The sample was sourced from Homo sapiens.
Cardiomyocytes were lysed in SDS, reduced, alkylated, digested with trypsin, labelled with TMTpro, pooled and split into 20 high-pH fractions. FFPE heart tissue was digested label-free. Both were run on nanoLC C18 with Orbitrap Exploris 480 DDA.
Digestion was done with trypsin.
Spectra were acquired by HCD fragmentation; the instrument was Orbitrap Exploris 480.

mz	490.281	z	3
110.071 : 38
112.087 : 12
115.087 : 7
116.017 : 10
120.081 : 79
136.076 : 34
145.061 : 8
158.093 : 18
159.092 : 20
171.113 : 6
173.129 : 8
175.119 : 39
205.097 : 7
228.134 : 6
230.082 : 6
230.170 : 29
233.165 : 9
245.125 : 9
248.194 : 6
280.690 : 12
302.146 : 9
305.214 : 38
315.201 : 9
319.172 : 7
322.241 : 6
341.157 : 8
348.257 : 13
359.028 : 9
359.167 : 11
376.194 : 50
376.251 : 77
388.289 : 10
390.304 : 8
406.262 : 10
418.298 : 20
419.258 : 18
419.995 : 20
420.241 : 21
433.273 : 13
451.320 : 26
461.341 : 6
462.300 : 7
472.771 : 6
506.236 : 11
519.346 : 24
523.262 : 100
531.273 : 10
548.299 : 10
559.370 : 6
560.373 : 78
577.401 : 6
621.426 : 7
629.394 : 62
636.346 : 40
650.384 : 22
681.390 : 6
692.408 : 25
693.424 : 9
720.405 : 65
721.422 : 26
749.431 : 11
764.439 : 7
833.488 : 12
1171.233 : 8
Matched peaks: 523.262 [y5], 120.081 [imm(F)], 560.373 [b3], 376.251 [b1], 720.405 [b4], 376.194 [y4], 636.346 [y6], 175.119 [y1], 305.214 [intact tag], 692.408 [a4], 158.093 [y1-NH3], 348.257 [a1], 833.488 [b5], 112.087 [imm(R-NH3)], 749.431 [y7], 359.167 [y4-NH3], 506.236 [y5-NH3], 245.125 [y2-NH3], 302.146 [y3-NH3], 145.061 [int GS], 205.097 [int FG], 319.172 [y3], 461.341 [a2]
Best match: (+304.21)-AIAC(+57.02)LLFGGSR
Chance of being right: 99%
Next best: none
Modified residues: a TMTpro tag on the N-terminus and carbamidomethylation on C4
Monoisotopic mass: 1467.8193 Da
Share of listed intensity explained: 55%
Bond coverage: 8 of 10
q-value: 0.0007
Protein's organism: Homo sapiens
Residues the ladder does not order: I2-A3, G9-S10